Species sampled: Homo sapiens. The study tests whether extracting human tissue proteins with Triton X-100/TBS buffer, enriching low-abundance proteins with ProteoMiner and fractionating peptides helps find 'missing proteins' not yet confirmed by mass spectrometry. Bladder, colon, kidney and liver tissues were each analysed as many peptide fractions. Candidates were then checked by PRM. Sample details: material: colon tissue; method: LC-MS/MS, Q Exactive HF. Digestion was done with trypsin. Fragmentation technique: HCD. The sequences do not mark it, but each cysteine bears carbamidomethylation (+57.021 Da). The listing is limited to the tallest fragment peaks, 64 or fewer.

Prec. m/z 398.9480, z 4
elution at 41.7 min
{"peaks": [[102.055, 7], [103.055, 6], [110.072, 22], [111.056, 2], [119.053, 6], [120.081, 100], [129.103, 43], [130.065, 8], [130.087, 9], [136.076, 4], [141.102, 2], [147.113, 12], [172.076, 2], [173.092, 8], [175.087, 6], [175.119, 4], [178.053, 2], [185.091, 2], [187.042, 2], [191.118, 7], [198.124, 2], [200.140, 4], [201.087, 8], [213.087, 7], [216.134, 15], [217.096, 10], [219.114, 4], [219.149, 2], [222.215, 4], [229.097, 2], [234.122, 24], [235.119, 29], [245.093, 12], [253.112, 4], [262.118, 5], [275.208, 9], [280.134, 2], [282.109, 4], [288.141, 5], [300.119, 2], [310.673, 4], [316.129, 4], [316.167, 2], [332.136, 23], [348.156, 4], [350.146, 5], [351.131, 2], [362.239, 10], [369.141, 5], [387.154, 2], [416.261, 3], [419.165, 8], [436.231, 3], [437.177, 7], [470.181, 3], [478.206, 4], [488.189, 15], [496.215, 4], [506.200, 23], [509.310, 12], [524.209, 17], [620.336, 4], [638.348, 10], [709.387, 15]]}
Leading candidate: HPDSSVNFAEFSKK (confidence 0.99)
Modified residues: none | Chemical formula: C71H105N19O23 | Monoisotopic mass: 1591.7631 Da | Precursor neutral mass: 1591.763 Da | Residues the ladder does not order: H1-P2, V6-F8
Peaks accounted for: Imm-E (102.055) | Imm-H (110.072) | Imm-F (120.081) | y1-H2O (129.103) | y1-NH3 (130.087) | y1 (147.113) | int. AE-CO (173.092) | int. PD-CO (185.091) | int. FA-CO (191.118) | int. SK-H2O (198.124) | int. AE (201.087) | int. PD (213.087) | int. SK (216.134) | int. FA (219.114) | int. NF-CO (234.122) | b2 (235.119) | int. NF (262.118) | y2 (275.208) | int. PDS-H2O (282.109) | int. PDS (300.119) | y5-H2O(2+) (310.673) | b3-H2O (332.136) | int. FAE (348.156) | b3 (350.146) | y3 (362.239) | b4-H2O (419.165) | b4 (437.177) | a5 (496.215) | b5-H2O (506.200) | y4 (509.310) | b5 (524.209) | y5-H2O (620.336) | y5 (638.348) | y6 (709.387)